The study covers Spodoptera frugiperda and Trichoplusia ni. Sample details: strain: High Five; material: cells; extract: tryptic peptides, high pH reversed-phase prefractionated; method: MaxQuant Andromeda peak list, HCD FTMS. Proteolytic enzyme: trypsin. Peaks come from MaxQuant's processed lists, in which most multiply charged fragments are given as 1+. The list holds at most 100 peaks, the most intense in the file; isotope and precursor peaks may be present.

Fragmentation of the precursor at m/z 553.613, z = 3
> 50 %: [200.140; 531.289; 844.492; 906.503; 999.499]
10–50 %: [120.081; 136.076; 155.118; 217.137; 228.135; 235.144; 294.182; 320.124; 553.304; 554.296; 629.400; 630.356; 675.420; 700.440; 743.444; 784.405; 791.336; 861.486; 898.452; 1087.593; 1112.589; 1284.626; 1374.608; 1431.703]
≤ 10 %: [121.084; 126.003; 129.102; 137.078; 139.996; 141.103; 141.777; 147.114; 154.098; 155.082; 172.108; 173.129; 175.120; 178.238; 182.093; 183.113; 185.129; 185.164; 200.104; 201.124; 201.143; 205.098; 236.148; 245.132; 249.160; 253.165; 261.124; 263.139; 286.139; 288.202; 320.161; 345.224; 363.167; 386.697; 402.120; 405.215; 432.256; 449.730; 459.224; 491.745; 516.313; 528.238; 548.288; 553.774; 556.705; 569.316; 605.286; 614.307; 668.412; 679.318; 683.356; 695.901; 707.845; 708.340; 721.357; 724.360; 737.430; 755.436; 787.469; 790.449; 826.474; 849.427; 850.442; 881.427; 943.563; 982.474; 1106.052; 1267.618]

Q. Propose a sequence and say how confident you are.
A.
1. NIFGDITNTNHSGIR (confidence 99%)

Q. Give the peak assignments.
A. 120.08: imm. F, 121.08: imm. F isotope, 175.12: y1, 200.14: a2, 201.14: a2 isotope, 228.14: b2, 286.14: int. GDI, 288.20: y2, 320.12: int. FGD, 345.22: y3, 432.26: y4, 449.73: y8++, 491.75: y9-NH3++, 548.29: y10-NH3++, 569.32: y5, 605.29: b11-H2O++, 614.31: y11++, 683.36: y6, 707.85: y13-NH3++, 708.34: y13-NH3++ isotope, 784.41: y7, 881.43: y8-NH3, 898.45: y8, 982.47: y9-NH3, 999.50: y9, 1112.59: y10, 1267.62: y12-NH3, 1284.63: y12, 1431.70: y13